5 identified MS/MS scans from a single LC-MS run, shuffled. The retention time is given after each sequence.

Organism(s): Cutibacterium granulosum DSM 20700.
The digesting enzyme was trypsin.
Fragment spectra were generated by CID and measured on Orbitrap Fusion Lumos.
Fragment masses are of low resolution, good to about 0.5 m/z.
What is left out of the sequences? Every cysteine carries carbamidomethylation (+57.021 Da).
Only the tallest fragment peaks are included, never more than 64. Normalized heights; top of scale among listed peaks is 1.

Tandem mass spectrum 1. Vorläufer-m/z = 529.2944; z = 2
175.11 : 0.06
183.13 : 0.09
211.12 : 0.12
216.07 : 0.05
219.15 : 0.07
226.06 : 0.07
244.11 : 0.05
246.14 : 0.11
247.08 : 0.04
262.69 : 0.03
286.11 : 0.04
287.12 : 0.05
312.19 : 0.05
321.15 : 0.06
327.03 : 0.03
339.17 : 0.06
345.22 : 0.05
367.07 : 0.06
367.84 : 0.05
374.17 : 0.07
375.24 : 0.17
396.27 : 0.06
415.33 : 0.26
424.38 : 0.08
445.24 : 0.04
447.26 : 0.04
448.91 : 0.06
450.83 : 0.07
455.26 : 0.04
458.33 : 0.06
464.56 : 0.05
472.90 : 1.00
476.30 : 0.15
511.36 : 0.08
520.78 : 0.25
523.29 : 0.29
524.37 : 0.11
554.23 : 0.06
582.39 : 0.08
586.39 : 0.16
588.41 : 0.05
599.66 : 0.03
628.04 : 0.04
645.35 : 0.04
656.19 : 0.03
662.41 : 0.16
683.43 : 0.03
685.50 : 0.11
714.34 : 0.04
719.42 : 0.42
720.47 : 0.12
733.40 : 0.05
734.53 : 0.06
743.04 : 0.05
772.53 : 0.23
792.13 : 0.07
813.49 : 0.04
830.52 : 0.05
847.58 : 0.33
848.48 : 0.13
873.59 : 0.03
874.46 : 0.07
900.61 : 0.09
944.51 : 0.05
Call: LPQGWTSIR
ID confidence: 99%
Other contenders: -
Annotated peaks: 175.11 y1, 183.13 a2, 211.12 b2, 321.15 b3-H2O, 339.17 b3, 375.24 y3, 396.27 b4, 415.33 y7-H2O(2+), 458.33 y4-H2O, 472.90 y8(2+), 476.30 y4, 582.39 b5, 645.35 y5-NH3, 662.41 y5, 683.43 b6, 719.42 y6, 720.47 y6 isotope, 830.52 y7-NH3, 847.58 y7, 848.48 y7 isotope, 944.51 y8
RT (min): 40.6

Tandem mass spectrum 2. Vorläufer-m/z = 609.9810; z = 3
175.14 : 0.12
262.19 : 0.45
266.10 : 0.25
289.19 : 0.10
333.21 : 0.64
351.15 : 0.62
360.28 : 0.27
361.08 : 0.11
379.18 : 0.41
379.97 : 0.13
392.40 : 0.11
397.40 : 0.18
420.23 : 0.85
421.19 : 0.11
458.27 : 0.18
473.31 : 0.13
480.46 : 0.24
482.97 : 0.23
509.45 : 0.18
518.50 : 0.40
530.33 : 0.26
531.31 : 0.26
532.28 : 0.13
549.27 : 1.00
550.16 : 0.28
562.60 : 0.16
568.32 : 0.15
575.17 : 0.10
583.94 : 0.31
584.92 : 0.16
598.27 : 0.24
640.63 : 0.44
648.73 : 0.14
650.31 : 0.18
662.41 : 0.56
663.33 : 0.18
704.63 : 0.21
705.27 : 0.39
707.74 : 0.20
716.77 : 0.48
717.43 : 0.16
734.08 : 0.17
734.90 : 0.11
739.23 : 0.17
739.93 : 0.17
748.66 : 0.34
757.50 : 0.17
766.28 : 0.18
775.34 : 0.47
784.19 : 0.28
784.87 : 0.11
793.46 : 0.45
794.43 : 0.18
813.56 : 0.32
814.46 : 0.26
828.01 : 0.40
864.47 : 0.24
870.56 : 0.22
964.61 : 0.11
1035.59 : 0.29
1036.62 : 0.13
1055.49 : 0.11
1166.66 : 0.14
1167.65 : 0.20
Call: EGPLPATGAVAAMIESASR
ID confidence: 99%
Other contenders: -
Annotated peaks: 175.14 y1, 262.19 y2, 266.10 b3-H2O, 333.21 y3, 379.18 b4-H2O, 420.23 y4, 421.19 y4 isotope, 482.97 b11(2+), 509.45 b12-H2O(2+) or y10-NH3(2+), 518.50 b12(2+), 549.27 y5, 550.16 y5 isotope, 583.94 b13(2+), 640.63 b14(2+), 662.41 y6, 663.33 y6 isotope, 705.27 b15(2+), 716.77 y15(2+), 748.66 b16(2+), 784.19 b17(2+), 793.46 y7, 864.47 y8, 964.61 b11, 1035.59 b12, 1036.62 b12 isotope, 1166.66 b13
RT (min): 70.2

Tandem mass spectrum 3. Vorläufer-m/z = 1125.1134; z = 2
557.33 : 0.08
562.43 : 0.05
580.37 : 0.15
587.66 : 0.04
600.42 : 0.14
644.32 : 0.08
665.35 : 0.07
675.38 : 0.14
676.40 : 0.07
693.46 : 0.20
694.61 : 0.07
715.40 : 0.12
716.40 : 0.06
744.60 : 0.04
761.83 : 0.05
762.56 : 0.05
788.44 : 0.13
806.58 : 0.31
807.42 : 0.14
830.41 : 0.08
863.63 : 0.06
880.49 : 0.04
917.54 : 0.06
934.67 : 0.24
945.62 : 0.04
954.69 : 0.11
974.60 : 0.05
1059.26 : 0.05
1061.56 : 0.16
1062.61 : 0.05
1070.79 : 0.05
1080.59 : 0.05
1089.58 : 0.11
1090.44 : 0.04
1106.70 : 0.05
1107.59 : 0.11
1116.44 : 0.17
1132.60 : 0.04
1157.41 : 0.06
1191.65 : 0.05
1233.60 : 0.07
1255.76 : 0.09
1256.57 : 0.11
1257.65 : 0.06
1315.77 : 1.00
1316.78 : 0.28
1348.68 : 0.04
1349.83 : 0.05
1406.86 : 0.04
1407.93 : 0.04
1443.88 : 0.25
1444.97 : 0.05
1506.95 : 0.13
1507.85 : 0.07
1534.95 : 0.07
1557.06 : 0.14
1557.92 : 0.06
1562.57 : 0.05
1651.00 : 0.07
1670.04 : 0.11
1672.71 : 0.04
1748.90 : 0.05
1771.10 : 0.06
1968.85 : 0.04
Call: IIDHTLLKPESTADDVAALAR
ID confidence: 99%
Other contenders: -
Annotated peaks: 562.43 b5-H2O, 580.37 b5, 600.42 y6, 675.38 b6-H2O, 693.46 b6, 694.61 b6 isotope, 715.40 y7, 716.40 y7 isotope, 788.44 b7-H2O, 806.58 b7, 807.42 b7 isotope, 830.41 y8, 917.54 b8-NH3, 934.67 b8, 945.62 y18-H2O(2+), 954.69 y18(2+), 1089.58 y11, 1090.44 y11 isotope, 1116.44 precursor-H2O(2+), 1315.77 y13, 1316.78 y13 isotope, 1348.68 b12, 1443.88 y14, 1444.97 y14 isotope, 1506.95 a14, 1534.95 b14, 1557.06 y15, 1557.92 y15 isotope, 1670.04 y16, 1748.90 b16, 1771.10 y17
RT (min): 48.5

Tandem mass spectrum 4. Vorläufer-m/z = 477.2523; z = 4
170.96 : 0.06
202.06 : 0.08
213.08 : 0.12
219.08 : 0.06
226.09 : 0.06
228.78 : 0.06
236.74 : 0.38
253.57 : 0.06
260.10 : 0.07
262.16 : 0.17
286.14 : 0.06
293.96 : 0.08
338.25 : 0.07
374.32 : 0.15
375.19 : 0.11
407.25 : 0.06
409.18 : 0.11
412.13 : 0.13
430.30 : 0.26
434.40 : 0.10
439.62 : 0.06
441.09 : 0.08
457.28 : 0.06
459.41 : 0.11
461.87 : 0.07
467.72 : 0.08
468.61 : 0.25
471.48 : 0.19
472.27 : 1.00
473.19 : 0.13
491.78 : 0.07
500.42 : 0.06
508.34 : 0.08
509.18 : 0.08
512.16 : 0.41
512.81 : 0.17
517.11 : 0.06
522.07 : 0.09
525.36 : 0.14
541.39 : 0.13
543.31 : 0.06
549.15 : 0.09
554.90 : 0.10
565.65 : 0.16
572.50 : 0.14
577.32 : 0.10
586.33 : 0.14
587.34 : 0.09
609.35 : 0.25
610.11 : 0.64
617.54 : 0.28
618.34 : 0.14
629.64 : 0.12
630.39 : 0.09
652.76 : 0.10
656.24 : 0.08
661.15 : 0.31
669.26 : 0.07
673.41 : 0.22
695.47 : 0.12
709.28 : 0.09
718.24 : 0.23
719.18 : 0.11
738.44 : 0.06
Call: HCDRPIIMPLSNPISR
ID confidence: 99%
Other contenders: -
Annotated peaks: 236.74 y4(2+), 262.16 y2, 472.27 y4, 473.19 y4 isotope, 512.16 b8(2+), 586.33 y5, 617.54 b10(2+), 661.15 b11(2+), 673.41 y6, 718.24 b12(2+)
RT (min): 41.8

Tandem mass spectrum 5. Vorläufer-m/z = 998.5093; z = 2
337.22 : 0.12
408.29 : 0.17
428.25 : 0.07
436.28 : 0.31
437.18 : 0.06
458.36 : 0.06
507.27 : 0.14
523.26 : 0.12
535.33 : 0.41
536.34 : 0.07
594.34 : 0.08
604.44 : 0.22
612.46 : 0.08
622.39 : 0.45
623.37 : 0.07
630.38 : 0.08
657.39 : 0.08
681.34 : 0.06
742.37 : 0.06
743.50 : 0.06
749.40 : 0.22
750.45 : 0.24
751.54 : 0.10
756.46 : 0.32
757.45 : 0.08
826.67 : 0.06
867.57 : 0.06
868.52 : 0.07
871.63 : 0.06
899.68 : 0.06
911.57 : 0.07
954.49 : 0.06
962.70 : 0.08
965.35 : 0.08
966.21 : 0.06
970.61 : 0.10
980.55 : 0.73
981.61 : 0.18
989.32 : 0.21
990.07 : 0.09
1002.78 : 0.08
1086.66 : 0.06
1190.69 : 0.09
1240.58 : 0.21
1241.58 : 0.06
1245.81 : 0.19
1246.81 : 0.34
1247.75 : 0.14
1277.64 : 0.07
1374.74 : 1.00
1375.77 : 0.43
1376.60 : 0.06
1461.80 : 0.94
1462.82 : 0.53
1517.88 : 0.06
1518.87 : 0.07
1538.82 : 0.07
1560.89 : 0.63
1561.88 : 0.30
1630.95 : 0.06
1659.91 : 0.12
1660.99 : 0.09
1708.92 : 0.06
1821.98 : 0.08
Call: AGAHVVSPSGMMDGQIAVIR
ID confidence: 99%
Other contenders: -
Annotated peaks: 337.22 b4, 408.29 a5, 436.28 b5, 437.18 b5 isotope, 458.36 y4, 507.27 a6, 535.33 b6, 536.34 b6 isotope, 594.34 a7, 604.44 b7-H2O, 622.39 b7, 623.37 b7 isotope, 630.38 y12-H2O(2+), 756.46 y7, 757.45 y7 isotope, 871.63 y8, 911.57 b19(2+), 989.32 precursor-H2O(2+), 1002.78 y9, 1190.69 y11, 1240.58 b13, 1241.58 b13 isotope, 1277.64 y12, 1374.74 y13, 1375.77 y13 isotope, 1461.80 y14, 1462.82 y14 isotope, 1538.82 b16, 1560.89 y15, 1561.88 y15 isotope, 1659.91 y16, 1660.99 y16 isotope, 1708.92 b18, 1821.98 b19
RT (min): 47.8